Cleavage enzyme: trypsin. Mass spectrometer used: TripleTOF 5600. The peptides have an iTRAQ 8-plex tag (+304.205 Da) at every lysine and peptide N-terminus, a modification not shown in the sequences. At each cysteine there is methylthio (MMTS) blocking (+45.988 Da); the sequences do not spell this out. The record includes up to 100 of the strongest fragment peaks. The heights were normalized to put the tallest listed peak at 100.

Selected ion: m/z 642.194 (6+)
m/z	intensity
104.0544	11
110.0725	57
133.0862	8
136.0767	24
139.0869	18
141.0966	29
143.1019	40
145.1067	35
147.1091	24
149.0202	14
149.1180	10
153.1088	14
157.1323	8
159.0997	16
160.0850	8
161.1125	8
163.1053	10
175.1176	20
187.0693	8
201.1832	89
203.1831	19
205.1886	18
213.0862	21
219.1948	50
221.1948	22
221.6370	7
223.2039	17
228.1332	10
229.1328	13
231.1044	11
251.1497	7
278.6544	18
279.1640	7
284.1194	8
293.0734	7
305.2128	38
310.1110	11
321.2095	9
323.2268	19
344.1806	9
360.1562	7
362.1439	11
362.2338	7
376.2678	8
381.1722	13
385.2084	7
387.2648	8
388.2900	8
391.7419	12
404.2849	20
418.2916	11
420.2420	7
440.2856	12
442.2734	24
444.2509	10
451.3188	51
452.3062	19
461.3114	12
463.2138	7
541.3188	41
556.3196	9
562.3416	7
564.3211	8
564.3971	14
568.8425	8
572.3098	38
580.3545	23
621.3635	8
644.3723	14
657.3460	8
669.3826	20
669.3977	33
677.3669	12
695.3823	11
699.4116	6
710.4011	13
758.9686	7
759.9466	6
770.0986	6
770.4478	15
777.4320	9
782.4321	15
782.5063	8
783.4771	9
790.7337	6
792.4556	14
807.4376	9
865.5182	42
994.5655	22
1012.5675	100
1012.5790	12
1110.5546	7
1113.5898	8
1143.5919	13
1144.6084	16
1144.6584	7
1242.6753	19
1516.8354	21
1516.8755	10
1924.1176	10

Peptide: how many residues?
26 residues in total.

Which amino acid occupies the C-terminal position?
Arginine, written R.

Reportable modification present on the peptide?
No, there is none to report.

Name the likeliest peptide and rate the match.
1. HNLITEMVALNPDFKPPADYKPPATR	99%

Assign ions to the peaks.
104.0544: M immonium, 110.0725: H immonium, 136.0767: Y immonium, 175.1176: y1, 221.6370: b1(2+), 305.2128: whole tag, 344.1806: int(ITE), 360.1562: int(EMV), 381.1722: int(PPAD), 391.7419: b4(2+), 442.2734: b1, 444.2509: y4, 541.3188: y5, 556.3196: b2, 568.8425: y7(2+), 572.3098: b7(2+), 669.3977: b3, 699.4116: y13(3+), 710.4011: y10(2+), 770.0986: y15(3+), 782.4321: int(ADYK), 792.4556: int(PDFK), 865.5182: b5-H2O, 994.5655: b6-H2O, 1012.5675: b6, 1143.5919: b7, 1242.6753: b8, 1516.8354: y11

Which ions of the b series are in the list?
b1, b2, b3, b4, b6, b7 and b8.

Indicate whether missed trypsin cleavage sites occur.
None were missed.